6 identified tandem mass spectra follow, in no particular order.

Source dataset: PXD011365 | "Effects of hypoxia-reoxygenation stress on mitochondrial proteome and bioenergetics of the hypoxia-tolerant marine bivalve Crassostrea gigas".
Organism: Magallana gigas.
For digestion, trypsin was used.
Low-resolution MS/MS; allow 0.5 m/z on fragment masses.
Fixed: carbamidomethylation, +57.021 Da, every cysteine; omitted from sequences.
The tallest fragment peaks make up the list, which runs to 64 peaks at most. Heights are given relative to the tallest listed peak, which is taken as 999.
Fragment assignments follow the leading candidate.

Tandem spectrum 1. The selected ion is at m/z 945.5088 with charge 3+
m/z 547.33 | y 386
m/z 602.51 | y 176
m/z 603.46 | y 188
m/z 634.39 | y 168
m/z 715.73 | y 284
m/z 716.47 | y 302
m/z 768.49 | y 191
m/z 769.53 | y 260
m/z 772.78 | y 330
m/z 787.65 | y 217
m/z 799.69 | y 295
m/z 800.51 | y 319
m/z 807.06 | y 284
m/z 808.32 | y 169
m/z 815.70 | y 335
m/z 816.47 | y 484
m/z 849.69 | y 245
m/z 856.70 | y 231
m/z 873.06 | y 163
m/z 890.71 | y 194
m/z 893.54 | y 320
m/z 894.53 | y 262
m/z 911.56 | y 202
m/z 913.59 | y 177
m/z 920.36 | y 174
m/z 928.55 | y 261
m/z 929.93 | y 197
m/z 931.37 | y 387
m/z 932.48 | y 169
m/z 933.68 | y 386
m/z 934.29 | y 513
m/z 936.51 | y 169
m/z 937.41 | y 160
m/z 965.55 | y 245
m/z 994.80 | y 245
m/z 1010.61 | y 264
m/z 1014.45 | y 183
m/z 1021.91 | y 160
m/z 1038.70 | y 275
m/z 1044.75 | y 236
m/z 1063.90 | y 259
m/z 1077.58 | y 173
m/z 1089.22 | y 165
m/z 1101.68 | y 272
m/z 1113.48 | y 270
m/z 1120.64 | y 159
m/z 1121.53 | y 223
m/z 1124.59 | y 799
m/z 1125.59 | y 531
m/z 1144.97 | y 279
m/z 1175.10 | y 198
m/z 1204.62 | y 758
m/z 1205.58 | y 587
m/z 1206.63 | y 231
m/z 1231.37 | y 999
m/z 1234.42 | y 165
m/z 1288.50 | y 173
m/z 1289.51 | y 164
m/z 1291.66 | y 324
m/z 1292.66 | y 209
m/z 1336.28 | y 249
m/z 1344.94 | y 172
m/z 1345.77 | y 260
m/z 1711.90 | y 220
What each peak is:
y5: 547.33
y6: 634.39
b8: 769.53
b15^2+: 772.78
b16-H2O^2+: 807.06
b16^2+: 815.70
b10-H2O: 893.54
y8: 894.53
b10: 911.56
y9: 965.55
b11: 1010.61
b21^2+: 1044.75
b23^2+: 1144.97
y12: 1204.62
y12 iso1: 1205.58
b26^2+: 1288.50
y13: 1291.66
y13 iso1: 1292.66
b27^2+: 1344.94
Leading candidate: LGTPAEISAAVCFLLSPAAAFISGETLK (prob. 90%)
Modified residues: only the fixed ones
Share of listed intensity explained: 32%
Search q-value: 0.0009
Species: Magallana gigas

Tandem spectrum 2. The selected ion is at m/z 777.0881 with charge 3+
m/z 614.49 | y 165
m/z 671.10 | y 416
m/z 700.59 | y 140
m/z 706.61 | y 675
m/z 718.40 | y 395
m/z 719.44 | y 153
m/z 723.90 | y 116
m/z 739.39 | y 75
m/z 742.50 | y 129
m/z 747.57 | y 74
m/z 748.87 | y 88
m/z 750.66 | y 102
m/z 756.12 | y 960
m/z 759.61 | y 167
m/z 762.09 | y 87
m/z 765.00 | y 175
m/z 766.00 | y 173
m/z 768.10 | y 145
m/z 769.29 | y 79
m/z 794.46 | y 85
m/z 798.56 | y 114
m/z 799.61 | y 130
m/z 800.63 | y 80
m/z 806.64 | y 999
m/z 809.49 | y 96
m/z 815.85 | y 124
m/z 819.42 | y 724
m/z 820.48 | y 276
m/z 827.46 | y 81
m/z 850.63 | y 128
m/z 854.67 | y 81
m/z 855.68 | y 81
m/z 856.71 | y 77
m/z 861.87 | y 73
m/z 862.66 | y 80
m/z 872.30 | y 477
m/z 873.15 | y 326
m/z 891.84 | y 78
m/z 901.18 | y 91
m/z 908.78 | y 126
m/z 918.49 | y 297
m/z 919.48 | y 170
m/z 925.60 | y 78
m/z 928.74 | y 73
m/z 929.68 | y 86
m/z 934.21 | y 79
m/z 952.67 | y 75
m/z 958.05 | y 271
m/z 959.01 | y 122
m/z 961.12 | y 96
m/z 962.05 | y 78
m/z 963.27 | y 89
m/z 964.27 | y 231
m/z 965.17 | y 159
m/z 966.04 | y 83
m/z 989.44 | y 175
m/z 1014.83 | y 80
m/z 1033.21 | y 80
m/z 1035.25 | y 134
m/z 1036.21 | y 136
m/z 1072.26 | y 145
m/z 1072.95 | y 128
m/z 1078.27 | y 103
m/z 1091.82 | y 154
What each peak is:
b13^2+: 614.49
b14^2+: 671.10
b15^2+: 706.61
y6: 718.40
y6 iso1: 719.44
b16^2+: 756.12
b17^2+: 806.64
y7: 819.42
y7 iso1: 820.48
b9: 827.46
y8: 918.49
y8 iso1: 919.48
y9: 989.44
Leading candidate: VLCGLGAGVSEAILAVTPMETLK (prob. 90%)
Modified residues: only the fixed ones
Share of listed intensity explained: 47%
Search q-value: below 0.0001

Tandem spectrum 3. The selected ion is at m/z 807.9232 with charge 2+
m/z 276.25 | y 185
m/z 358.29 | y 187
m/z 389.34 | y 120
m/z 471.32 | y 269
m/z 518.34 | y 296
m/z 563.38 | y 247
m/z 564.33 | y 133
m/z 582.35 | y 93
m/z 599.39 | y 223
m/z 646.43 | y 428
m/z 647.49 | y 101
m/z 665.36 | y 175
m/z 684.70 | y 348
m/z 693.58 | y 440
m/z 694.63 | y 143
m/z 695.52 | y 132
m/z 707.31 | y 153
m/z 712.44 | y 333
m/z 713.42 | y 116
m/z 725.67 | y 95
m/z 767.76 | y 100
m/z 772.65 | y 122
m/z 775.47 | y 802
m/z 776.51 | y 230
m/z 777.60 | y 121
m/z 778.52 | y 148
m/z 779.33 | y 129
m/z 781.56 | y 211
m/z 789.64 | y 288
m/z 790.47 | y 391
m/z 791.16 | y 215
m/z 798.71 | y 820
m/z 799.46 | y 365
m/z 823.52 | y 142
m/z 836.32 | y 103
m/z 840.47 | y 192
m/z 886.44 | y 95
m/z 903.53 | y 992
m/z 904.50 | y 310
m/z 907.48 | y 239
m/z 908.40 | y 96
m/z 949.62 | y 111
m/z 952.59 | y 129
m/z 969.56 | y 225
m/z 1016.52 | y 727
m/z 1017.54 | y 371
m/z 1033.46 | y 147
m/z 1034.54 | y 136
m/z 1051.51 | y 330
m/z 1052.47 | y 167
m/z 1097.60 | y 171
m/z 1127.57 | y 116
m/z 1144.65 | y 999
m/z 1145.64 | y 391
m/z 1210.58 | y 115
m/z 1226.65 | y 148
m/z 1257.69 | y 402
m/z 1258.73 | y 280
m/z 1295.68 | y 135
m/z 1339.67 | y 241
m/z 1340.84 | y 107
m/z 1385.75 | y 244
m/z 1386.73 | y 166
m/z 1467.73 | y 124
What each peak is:
y2: 276.25
b3: 358.29
y3: 389.34
b4: 471.32
y4: 518.34
b5-NH3: 582.35
b5: 599.39
y5: 646.43
y5 iso1: 647.49
y11^2+: 693.58
b6: 712.44
b6 iso1: 713.42
y6: 775.47
y6 iso1: 776.51
p-H2O^2+: 798.71
b7-NH3: 823.52
b7: 840.47
y7-NH3: 886.44
y7: 903.53
y7 iso1: 904.50
b8-NH3: 952.59
b8: 969.56
y8: 1016.52
y8 iso1: 1017.54
b9: 1097.60
y9-NH3: 1127.57
y9: 1144.65
y9 iso1: 1145.64
b10: 1226.65
y10: 1257.69
y10 iso1: 1258.73
b11: 1339.67
b11 iso1: 1340.84
y11: 1385.75
y11 iso1: 1386.73
Leading candidate: TQQIQLQEQEITR (prob. 99%)
Modified residues: none
Share of listed intensity explained: 68%
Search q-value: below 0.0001

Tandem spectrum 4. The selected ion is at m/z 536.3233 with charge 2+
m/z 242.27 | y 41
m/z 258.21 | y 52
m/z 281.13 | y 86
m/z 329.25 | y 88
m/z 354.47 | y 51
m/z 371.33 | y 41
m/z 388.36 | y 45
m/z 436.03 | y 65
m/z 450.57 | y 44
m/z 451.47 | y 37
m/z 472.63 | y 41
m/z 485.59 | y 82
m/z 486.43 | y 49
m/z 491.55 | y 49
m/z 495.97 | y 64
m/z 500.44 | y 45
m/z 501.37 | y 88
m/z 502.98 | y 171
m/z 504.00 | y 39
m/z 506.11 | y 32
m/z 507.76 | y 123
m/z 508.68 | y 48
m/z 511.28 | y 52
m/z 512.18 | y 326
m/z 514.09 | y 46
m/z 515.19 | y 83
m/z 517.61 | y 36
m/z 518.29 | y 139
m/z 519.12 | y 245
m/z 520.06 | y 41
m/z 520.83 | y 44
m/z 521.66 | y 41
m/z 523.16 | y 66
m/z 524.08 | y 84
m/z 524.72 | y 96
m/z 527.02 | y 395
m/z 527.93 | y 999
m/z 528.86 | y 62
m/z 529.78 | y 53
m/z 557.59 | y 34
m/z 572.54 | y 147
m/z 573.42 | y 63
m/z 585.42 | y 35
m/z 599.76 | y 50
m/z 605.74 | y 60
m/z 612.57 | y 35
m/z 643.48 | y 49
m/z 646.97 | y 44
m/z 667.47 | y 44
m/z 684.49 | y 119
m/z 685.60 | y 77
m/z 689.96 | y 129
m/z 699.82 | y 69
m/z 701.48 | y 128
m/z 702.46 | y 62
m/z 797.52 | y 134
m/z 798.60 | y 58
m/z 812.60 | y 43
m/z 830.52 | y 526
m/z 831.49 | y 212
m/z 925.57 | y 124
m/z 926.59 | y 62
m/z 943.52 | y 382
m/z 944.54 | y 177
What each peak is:
b2: 242.27
y2-NH3: 258.21
y3: 388.36
b4: 500.44
y4: 501.37
p-H2O^2+: 527.02
y5: 572.54
y5 iso1: 573.42
b6-NH3: 667.47
b6: 684.49
y6: 701.48
y6 iso1: 702.46
b7: 797.52
b7 iso1: 798.60
y7: 830.52
y7 iso1: 831.49
b8: 925.57
y8: 943.52
y8 iso1: 944.54
Leading candidate: KIEEALLQK (prob. 99%)
Modified residues: none
Share of listed intensity explained: 40%
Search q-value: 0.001

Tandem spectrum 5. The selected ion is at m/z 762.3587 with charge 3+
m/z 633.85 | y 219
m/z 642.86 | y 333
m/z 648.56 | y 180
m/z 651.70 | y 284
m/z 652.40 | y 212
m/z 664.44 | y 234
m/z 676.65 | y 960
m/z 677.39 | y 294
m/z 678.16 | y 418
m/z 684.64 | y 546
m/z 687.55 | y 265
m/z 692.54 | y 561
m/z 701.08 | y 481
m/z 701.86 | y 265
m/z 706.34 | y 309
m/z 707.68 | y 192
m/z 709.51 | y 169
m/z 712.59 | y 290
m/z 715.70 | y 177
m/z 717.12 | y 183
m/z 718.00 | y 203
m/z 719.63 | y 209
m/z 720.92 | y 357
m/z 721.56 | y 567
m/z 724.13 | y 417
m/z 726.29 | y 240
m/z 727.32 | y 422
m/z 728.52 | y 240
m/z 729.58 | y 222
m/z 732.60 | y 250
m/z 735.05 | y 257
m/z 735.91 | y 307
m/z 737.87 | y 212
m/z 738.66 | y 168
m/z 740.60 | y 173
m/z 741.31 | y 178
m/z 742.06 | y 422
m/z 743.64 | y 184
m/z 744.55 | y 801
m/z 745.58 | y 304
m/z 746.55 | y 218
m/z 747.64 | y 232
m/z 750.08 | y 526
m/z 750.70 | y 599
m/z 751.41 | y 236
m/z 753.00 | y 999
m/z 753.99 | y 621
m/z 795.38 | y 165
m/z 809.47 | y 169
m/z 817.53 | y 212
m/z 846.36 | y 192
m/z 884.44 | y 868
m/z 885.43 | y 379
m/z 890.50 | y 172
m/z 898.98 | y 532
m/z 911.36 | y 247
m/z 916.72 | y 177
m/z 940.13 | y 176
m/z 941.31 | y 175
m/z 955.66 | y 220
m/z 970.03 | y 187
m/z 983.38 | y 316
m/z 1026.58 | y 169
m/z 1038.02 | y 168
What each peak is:
b12^2+: 651.70
y6: 664.44
b13^2+: 701.08
y7: 721.56
b7: 750.08
y8: 884.44
y8 iso1: 885.43
y16^2+: 898.98
y17^2+: 955.66
b18^2+: 970.03
y9: 983.38
Leading candidate: AGSCICTHQGTEVYGGFITVK (prob. 90%)
Modified residues: only the fixed ones
Share of listed intensity explained: 22%
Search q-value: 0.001

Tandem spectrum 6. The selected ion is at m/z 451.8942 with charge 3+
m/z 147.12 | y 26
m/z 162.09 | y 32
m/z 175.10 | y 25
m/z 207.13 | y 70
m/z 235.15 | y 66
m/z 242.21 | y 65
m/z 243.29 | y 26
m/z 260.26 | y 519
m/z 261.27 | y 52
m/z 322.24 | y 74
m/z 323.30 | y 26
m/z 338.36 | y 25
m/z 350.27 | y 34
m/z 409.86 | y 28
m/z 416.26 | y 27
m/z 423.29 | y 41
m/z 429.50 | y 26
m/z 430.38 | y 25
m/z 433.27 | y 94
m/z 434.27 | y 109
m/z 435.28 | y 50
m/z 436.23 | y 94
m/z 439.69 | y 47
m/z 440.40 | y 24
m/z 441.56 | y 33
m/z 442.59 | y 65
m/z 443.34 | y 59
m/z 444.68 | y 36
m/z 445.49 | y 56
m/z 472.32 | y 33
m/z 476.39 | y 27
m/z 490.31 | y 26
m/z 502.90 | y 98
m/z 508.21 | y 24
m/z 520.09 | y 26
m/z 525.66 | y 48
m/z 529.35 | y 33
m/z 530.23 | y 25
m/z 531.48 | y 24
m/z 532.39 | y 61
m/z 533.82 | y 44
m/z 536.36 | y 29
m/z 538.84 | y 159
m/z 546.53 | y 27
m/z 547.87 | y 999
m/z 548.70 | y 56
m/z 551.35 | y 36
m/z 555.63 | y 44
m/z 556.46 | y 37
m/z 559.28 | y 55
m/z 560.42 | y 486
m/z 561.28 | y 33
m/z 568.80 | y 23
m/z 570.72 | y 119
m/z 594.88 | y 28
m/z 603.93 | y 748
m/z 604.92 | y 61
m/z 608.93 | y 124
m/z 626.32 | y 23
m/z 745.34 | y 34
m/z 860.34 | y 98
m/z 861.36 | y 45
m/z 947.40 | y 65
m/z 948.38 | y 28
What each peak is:
y1: 147.12
a2: 207.13
b2: 235.15
y2: 260.26
b3: 350.27
y7^2+: 409.86
b8^2+: 490.31
y8^2+: 502.90
b4: 536.36
b9-H2O^2+: 538.84
b9^2+: 547.87
y9^2+: 560.42
y10^2+: 603.93
Leading candidate: FSDWSKDLDIK (prob. 99%)
Modified residues: none
Share of listed intensity explained: 58%
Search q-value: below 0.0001